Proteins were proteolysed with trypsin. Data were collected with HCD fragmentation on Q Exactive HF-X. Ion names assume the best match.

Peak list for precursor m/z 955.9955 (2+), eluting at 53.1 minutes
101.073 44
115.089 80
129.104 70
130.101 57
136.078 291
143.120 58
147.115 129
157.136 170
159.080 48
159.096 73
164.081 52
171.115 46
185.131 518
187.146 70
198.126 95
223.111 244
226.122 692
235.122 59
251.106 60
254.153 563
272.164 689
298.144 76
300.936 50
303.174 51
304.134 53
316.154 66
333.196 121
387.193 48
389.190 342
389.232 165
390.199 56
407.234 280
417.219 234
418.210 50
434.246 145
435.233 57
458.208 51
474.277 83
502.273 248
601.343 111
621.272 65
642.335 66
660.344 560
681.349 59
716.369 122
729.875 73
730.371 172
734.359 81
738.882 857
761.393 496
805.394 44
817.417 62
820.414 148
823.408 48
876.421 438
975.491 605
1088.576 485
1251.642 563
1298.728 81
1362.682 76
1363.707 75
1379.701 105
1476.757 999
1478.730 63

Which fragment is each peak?
147.12 y1; 333.20 y2; 434.25 y3; 761.39 y6; 876.42 y7; 975.49 y8; 1088.58 y9; 1379.70 y11; 1476.76 y12; 738.88 y12^2+; 820.41 y13^2+; 185.13 b2; 272.16 b3; 435.23 b4; 660.34 b6; 823.41 b7; 1251.64 b11; 129.10 y1-H2O; 1362.68 y11-NH3; 681.35 y11-H2O^2+; 729.88 y12-H2O^2+; 730.37 y12-NH3^2+; 254.15 b3-H2O; 417.22 b4-H2O; 642.34 b6-H2O; 805.39 b7-H2O; 157.14 a2; 407.23 a4; 159.08 internal-AS; 198.13 internal-PQ-CO; 223.11 internal-SY-CO; 226.12 internal-PQ; 251.11 internal-SY; 298.14 internal-VDT-H2O; 316.15 internal-VDT; 389.19 internal-YPQ; 502.27 internal-PQYI; 601.34 internal-PQYIV; 716.37 internal-PQYIVD; 101.07 imm Q; 136.08 imm Y; 159.10 imm W

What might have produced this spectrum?
IASYPQYIVDTPETWK
Estimated probability: 99%
Lower-ranked matches: n/a

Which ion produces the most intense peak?
You are looking at y12 at m/z 1476.757, which corresponds to the last 12 residues (PQYIVDTPETWK), charge 1+.

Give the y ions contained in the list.
y1, y2, y3, y6, y7, y8, y9, y11, y12 and y13.

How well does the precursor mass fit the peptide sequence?
The theoretical value, m/z 955.9804, yields a relative error of +15.8 ppm.

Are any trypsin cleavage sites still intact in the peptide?
Missed sites: 0.